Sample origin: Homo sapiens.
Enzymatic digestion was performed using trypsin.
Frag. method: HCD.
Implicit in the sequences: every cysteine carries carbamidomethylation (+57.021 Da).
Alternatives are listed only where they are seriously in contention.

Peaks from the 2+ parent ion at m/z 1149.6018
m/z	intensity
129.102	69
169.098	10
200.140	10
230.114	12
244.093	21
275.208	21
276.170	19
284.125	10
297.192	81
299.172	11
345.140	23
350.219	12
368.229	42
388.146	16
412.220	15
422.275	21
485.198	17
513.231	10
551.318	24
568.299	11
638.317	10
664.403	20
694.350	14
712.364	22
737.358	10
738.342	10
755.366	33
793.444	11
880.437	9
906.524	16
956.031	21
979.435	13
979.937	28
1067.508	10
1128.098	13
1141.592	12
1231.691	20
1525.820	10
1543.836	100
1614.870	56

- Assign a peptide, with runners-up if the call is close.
  #1 [+43.0058]-TQDPAKAPNTPDILEIEFKK [99%]

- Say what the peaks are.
  m/z 275.21: y2 +KK
m/z 422.28: y3 +F
m/z 551.32: y4 +E
m/z 664.40: y5 +I
m/z 793.44: y6 +E
m/z 906.52: y7 +L
m/z 1231.69: y10 +PDI
m/z 1543.84: y13 +PNT
m/z 1614.87: y14 +A
m/z 956.03: y17++ +PAK
m/z 388.15: b3 +[+43.0058]-TQD
m/z 485.20: b4 +P
m/z 755.37: b7 +AKA
m/z 1067.51: b10 +PNT
m/z 129.10: y1-H2O
m/z 1525.82: y13-H2O
m/z 737.36: b7-H2O
m/z 738.34: b7-NH3
m/z 169.10: int(PA)
m/z 200.14: int(AK)
m/z 244.09: int(QD)
m/z 276.17: int(FK)
m/z 284.13: int(DPA)
m/z 297.19: int(PAK)
m/z 368.23: int(PAKA)
m/z 412.22: int(DPAK)
m/z 568.30: int(PDILE)
m/z 638.32: int(PNTPDI)

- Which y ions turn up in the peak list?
  y2, y3, y4, y5, y6, y7, y10, y13, y14 and y17.

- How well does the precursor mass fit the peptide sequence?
  theoretical_mz=1149.6024; error=-0.6 ppm.